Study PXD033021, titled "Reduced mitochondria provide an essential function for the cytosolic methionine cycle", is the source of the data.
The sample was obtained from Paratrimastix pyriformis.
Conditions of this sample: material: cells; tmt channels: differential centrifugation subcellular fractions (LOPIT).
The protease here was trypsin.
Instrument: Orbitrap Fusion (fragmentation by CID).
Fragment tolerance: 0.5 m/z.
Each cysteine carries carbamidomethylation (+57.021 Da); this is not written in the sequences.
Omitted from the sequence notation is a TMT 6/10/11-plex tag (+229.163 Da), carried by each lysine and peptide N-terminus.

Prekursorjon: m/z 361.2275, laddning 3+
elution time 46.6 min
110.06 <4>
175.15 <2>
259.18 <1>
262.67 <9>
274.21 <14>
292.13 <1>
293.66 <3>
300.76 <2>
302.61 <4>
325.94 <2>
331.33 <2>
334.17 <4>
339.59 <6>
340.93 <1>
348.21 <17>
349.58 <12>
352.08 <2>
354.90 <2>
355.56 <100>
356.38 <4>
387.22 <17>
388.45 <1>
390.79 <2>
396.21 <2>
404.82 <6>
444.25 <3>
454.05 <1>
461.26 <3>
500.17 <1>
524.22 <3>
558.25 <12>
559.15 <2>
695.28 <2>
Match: TLNHLVR
Posterior probability: 99%
PTMs: only the fixed ones
Monoisotopic mass: 1080.6607 Da
Precursor error: +0.0 ppm
Bond coverage: 5 of 6
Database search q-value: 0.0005
Source protein: Luminal-binding protein 4 (PAPYR_3039, A0ABQ8UTB7)
Identified fragments:
| m/z | ion |
|---|---|
| 110.06 | immonium H |
| 175.15 | y_1 |
| 262.67 | y_4^2+ |
| 274.21 | y_2 |
| 348.21 | b_4^2+ |
| 355.56 | p-H2O^3+ |
| 387.22 | y_3 |
| 404.82 | b_5^2+ |
| 444.25 | b_2 |
| 524.22 | y_4 |
| 558.25 | b_3 |
| 559.15 | b_3 iso1 |